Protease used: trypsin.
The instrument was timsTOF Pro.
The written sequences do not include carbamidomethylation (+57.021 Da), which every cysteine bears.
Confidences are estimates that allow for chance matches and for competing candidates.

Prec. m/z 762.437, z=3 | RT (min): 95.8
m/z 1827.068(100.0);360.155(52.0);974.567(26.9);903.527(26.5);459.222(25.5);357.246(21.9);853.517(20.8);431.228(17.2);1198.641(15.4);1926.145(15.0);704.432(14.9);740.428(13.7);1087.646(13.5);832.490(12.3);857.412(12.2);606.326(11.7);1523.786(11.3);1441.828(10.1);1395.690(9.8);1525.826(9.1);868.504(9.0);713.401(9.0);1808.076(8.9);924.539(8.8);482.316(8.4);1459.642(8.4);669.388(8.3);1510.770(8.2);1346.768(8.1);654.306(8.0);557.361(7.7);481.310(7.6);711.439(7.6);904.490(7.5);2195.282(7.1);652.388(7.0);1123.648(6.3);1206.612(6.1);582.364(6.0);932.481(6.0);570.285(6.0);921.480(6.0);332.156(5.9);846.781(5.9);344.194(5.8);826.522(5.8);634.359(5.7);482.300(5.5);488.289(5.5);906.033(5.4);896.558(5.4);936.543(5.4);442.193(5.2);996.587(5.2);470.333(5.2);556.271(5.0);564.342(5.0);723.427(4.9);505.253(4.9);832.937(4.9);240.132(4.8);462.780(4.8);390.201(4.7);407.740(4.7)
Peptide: DPFVPAAKLTSALAAQFSIPIK
How sure: high, 99%
Chemical formula: C108H173N25O29
Calculated mass: 2284.2831 Da
Intensity explained: 57%
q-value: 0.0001
Precursor neutral mass: 2284.289 Da
Residues whose order the peaks leave open: D1-F3, A6-L9, T10-A12, P20-K22
Fragment annotation: 1827.068: y18; 360.155: b3; 974.567: y9; 903.527: y8; 459.222: b4; 357.246: y3; 431.228: a4; 1198.641: b12; 1926.145: y19; 704.432: y6; 1087.646: y10; 832.490: y7; 1441.828: y14-H2O; 1346.768: y13; 557.361: y5; 481.310: int. PAAKL; 582.364: int. PAAKLT; 332.156: a3; 344.194: int. PFV; 470.333: y4; 556.271: b5; 240.132: int. PAA; 407.740: y7-H2O^2+